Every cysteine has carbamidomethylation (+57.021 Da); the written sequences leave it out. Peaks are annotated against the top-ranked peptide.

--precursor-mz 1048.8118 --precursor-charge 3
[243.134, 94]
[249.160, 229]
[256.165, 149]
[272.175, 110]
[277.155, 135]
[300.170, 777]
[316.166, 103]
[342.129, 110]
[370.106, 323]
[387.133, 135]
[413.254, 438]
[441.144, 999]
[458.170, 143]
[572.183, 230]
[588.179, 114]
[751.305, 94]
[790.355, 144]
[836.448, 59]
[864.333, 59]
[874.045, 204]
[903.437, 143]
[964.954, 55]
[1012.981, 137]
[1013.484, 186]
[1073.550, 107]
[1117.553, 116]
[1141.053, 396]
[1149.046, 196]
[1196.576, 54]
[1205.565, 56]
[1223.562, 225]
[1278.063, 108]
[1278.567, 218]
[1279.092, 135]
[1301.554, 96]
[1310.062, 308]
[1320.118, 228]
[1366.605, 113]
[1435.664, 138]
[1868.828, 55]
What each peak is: 1223.562 -> y10, 1141.053 -> y21^2, 387.133 -> b3 +CPE, 458.170 -> b4 +A, 864.333 -> b7 +MFQ, 1205.565 -> y10-H2O, 1196.576 -> y22-NH3^2, 1435.664 -> y26-NH3^2
Proposed peptide: CPEAMFQPAFLGMEAAGIHETTYNSIMK - low, 60%
Measured neutral mass: 3143.414 Da

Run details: The material is from Porites lobata. The sample: material: coral fragment; extract: host S9 post-mitochondrial protein fraction, tryptic digest. Proteins were subjected to digestion with trypsin. Mass spectrometer Q Exactive, fragmentation HCD.